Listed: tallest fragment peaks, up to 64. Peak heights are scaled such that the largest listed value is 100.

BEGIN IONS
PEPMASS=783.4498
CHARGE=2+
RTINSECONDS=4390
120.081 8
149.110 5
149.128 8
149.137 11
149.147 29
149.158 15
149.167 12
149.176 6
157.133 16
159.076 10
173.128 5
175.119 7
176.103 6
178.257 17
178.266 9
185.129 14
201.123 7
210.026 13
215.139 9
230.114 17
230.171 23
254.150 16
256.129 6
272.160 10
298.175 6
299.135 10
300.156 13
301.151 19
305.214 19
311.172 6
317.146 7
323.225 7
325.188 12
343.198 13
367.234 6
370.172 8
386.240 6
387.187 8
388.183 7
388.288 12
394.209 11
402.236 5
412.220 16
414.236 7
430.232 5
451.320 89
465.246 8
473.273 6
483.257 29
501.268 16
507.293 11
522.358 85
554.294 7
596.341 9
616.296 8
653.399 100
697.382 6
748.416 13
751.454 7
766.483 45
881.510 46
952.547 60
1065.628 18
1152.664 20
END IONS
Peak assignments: a2 (157.133) | TG internal (159.076) | SL-CO internal (173.128) | b2 (185.129) | SL internal (201.123) | IT internal (215.139) | TGA internal (230.114) | ITG-H2O internal (254.150) | ITG internal (272.160) | LAD internal (300.156) | intact tag (305.214) | TGAS internal (317.146) | b4-H2O (325.188) | b4 (343.198) | a5 (386.240) | SLAD internal (387.187) | b5 (414.236) | y1 (451.320) | a6 (473.273) | b6-H2O (483.257) | b6 (501.268) | y2 (522.358) | b7-H2O (596.341) | y3 (653.399) | y4 (766.483) | y5 (881.510) | y6 (952.547) | y7 (1065.628) | y8 (1152.664)
Potential peptides: {"AITGASLADIMAK(tmtpro)": "99%"}
PTMs: a TMTpro tag on K13
Chemical formula: C62[13C]7H121N15[15N]2O21S
Precursor error: +2.0 ppm
Share of listed intensity explained: 67%
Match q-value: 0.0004
Taxon: Mus musculus
Precursor neutral mass: 1564.885 Da

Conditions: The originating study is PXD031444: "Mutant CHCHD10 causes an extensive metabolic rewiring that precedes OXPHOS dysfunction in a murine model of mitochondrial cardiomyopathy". This sample is of Mus musculus origin. Recorded for this sample: material: heart. Protein cleavage by trypsin. Peptides were fragmented with HCD and the spectra were recorded on Orbitrap Fusion Lumos.